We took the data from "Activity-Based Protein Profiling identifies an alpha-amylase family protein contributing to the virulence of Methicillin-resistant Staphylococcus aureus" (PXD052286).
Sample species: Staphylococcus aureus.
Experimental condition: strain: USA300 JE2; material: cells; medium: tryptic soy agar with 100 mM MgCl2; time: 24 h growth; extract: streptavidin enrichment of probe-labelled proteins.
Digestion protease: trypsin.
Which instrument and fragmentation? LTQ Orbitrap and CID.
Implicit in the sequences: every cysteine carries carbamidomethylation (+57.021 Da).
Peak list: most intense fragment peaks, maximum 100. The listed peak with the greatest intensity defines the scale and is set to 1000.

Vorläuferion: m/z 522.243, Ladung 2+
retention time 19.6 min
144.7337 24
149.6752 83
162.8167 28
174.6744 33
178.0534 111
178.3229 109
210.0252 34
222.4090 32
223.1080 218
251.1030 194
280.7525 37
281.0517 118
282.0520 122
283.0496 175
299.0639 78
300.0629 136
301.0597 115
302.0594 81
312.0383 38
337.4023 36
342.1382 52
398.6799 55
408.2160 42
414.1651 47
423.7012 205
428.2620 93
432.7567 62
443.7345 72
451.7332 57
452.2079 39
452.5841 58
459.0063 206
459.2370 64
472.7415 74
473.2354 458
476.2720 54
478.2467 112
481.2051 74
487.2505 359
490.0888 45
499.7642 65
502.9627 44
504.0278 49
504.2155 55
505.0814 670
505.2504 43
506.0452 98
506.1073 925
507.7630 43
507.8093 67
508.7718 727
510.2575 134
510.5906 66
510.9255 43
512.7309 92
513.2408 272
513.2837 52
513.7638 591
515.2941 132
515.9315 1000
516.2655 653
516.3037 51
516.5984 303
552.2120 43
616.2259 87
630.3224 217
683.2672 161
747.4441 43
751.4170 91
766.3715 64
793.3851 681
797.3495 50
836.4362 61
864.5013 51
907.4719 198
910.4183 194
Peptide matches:
1. SYYDSPVGR (prob. 0.99)
Intensity explained: 16%; Cleavages seen: 4 of 8; Observed mass: 1042.471 Da
Assigned peaks: a2 at 223.1080, b2 at 251.1030, b3 at 414.1651, y4 at 428.2620, precursor-H2O²⁺ at 513.2408, y5 at 515.2941, b5 at 616.2259, y6 at 630.3224, y7 at 793.3851